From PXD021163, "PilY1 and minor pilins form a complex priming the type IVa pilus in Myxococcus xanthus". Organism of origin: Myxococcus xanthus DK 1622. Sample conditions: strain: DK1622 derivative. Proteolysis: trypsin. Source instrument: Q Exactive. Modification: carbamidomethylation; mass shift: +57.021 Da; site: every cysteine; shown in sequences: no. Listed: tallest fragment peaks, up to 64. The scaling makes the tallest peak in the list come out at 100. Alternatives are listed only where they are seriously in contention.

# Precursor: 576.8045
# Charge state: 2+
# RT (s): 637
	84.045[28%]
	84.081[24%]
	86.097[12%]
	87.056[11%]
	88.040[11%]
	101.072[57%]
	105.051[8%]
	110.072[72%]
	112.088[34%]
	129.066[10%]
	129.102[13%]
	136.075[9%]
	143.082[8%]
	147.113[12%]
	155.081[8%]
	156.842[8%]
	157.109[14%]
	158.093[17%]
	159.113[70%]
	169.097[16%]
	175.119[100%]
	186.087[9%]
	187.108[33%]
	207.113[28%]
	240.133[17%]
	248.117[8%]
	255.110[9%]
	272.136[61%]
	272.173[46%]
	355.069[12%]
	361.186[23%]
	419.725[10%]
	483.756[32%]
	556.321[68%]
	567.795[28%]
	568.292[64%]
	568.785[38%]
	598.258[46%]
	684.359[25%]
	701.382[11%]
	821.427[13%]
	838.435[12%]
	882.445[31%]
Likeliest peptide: SVQHSWRPR
Estimated confidence: confident, 99%
Other candidates: none
Mods: none
Formula: C50H77N19O13
Calculated mass: 1151.5948 Da
Precursor mass error: -0.3 ppm
Share of listed intensity explained: 59%
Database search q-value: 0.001
Observed mass: 1151.594 Da
Fragment matches:
175.119 → y1
272.173 → y2
701.382 → y5
838.435 → y6
419.725 → y6²⁺
483.756 → y7²⁺
187.108 → b2
157.109 → y1-H2O
158.093 → y1-NH3
684.359 → y5-NH3
821.427 → y6-NH3
169.097 → b2-H2O
159.113 → a2
567.795 → precursor-H2O²⁺
568.292 → precursor-NH3²⁺
84.045 → imm Q-NH3
101.072 → imm Q
110.072 → imm H
112.088 → imm R-NH3